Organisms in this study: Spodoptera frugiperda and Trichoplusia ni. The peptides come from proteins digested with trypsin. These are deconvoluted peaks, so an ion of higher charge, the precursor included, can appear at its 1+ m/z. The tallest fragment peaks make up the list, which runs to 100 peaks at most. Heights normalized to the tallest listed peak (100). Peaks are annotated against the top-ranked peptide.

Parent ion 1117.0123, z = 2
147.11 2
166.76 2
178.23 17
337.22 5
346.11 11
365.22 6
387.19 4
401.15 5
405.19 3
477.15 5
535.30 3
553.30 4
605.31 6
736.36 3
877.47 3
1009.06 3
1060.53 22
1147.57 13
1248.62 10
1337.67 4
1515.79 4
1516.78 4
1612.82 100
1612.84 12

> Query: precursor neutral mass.
Result 2232.010 Da; calc: (m/z − 1.00728) × 2.

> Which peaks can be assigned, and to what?
* 147.11 = y_1
* 405.19 = y_3
* 605.31 = y_5
* 736.36 = y_6
* 1060.53 = y_9
* 1147.57 = y_10
* 1248.62 = y_11
* 1515.79 = y_14
* 1612.82 = y_15
* 346.11 = b_3
* 477.15 = b_4
* 387.19 = y_3-18
* 365.22 = int(PPGL)

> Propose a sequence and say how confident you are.
[Gln->pyro-Glu]-QM[Oxidation]SMGSPPGLTSPLNMSIEEK
How sure: fairly confident
Not ruled out: [Gln->pyro-Glu]-QMSM[Oxidation]GSPPGLTSPLNMSIEEK, doubtful
The fragments leave the site open.